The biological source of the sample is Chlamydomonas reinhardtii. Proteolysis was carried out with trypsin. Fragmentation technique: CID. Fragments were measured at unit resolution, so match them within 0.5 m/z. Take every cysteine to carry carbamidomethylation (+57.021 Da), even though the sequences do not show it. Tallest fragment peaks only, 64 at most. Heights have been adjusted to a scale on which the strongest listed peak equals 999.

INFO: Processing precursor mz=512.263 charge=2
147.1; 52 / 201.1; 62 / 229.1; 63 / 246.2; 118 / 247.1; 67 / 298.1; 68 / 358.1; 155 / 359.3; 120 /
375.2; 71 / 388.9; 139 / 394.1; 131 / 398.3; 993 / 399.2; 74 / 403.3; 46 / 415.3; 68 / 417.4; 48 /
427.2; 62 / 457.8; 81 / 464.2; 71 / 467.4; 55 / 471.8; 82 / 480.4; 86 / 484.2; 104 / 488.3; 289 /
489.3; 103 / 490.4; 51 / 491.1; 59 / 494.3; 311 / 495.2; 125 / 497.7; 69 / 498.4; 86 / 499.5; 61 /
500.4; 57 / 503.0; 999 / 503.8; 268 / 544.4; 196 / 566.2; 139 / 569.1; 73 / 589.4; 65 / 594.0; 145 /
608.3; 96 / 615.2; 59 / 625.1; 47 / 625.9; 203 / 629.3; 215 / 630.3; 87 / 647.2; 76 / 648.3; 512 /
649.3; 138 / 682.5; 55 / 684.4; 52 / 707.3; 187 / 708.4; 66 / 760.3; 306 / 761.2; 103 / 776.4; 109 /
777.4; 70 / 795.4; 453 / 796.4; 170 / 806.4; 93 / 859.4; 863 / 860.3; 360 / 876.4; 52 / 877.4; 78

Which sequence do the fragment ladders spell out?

The precursor ion (m/z 512.263, charge 2+) has a neutral mass of 1022.511 Da.

The y-ion series, read from the C-terminus, with a start of 19.018 (water plus a proton):
y1 147.1: +128.1 = K/Q
y2 246.2: +99.1 = V
y3 359.3: +113.1 = L/I
y4 488.3: +129.0 = E
y5 648.3: +160.0 = C(+57.02)
y6 795.4: +147.1 = F
How far from the last y ion to MH+? 228.1 = possibly D + L/I, or E + V, or M + P, or N + N (order not shown)

From these steps alone: [gap 228.1]FCELV(K/Q). I and L are not distinguished.

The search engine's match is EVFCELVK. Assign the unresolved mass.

Gap 228.1 -> EV (228.111)
Total: 1022.511 Da calculated, 1022.511 Da from the precursor.

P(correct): 99%
Peaks accounted for:
* 503.0 = prec-H2O++
* 398.3 = y6++
* 859.4 = b7-H2O
* 648.3 = y5
* 795.4 = y6
* 860.3 = b7-H2O M+1
* 760.3 = b6-H2O
* 488.3 = y4
* 796.4 = y6 M+1
* 358.1 = b3-H2O
* 649.3 = y5 M+1
* 359.3 = y3
* 246.2 = y2
* 489.3 = y4 M+1
* 761.2 = b6-H2O M+1
* 647.2 = b5-H2O
* 201.1 = a2
* 147.1 = y1
* 876.4 = y7-H2O